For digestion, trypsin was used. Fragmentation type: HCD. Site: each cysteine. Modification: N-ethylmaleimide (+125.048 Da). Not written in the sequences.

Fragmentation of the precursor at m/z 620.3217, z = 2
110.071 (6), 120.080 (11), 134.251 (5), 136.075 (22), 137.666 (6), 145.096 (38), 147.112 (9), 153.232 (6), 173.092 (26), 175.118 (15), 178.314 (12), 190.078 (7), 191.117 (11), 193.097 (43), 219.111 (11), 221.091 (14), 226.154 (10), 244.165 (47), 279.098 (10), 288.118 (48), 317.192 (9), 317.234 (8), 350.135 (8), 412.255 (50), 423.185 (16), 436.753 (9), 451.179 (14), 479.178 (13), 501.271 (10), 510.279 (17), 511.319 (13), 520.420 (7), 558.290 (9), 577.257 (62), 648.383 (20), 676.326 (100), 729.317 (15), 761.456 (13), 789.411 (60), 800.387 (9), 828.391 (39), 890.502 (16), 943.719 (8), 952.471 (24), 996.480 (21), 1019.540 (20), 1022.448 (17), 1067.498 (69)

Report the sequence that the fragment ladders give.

Since the precursor at m/z 620.3217 has charge 2+, its neutral mass is 1238.629 Da.

The y series goes from the C-terminus, and its starting value is water plus a proton (19.018):
y1 147.112: +128.094 = K
y2 244.165: +97.053 = P
y4 412.255: +168.090 = a gap consistent with A + P
y5 511.319: +99.064 = V
y6 648.383: +137.064 = H
y7 761.456: +113.073 = L/I
y8 890.502: +129.046 = E
y9 1019.540: +129.038 = E
What remains between the final y ion and the whole peptide (MH+)? 220.10 = a gap consistent with G + Y

b series (read from the N-terminus; start 1.007, a proton):
b2 221.091: +220.084 = a gap consistent with G + Y
b3 350.135: +129.044 = E
b4 479.178: +129.043 = E
b6 729.317: +250.139 = a gap consistent with H + L/I
b7 828.391: +99.074 = V
b9 996.480: +168.089 = a gap consistent with A + P
From the final b ion to the full peptide (MH+, water subtracted): 225.15 = a gap consistent with K + P

These singly charged ions give only part of the sequence: [gap 220.084]EELHV[gap 168.089]PK. L is written for L/I.

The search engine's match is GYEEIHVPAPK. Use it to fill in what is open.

GY weighs 220.085, for the gap of 220.084.
PA weighs 168.090, for the gap of 168.089.
Whole peptide: calculated 1238.630 Da, measured 1238.629.

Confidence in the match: confident, 99%
Fragment ions:
147.112  y1
244.165  y2
412.255  y4
511.319  y5
648.383  y6
761.456  y7
890.502  y8
1019.540  y9
510.279  y9 2+
221.091  b2
350.135  b3
479.178  b4
729.317  b6
828.391  b7
996.480  b9
226.154  y2-H2O
436.753  y8-H2O 2+
501.271  y9-H2O 2+
193.097  a2
451.179  a4
800.387  a7
110.071  H immonium
136.075  Y immonium